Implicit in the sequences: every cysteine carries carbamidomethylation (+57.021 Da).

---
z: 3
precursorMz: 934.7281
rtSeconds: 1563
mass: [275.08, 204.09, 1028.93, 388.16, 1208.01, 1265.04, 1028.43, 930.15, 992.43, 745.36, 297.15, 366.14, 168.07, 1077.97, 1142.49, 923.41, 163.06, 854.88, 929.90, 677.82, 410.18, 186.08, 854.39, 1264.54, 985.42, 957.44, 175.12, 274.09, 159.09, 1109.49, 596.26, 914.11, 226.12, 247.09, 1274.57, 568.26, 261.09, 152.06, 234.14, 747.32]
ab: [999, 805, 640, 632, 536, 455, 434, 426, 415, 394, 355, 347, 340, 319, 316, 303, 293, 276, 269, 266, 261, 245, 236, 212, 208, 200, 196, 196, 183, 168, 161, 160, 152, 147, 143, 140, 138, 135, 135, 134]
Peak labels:
234.14: y2
247.09: a2
275.08: b2
388.16: b3
747.32: b6
992.43: y9
1028.43: y19^2
1028.93: y19^2+i
1077.97: y20^2
1142.49: y21^2
1208.01: y22^2
1264.54: y23^2
1265.04: y23^2+i
Best match: NCIMEVSCGQAESSEKPNAEDMTSK
ID confidence: very likely, 90%
Competing matches: nothing close
PTMs: only the fixed ones | Elemental formula: C109H180N32O46S4 | Intensity explained: 43% | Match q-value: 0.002 | Order taken from the database: N1-C2, S7-K16, P17-T23, S24-K25

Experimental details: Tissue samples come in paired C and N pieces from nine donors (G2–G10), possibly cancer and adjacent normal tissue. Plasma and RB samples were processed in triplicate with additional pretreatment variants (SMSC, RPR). Enzyme: trypsin. Peptides were fragmented with HCD.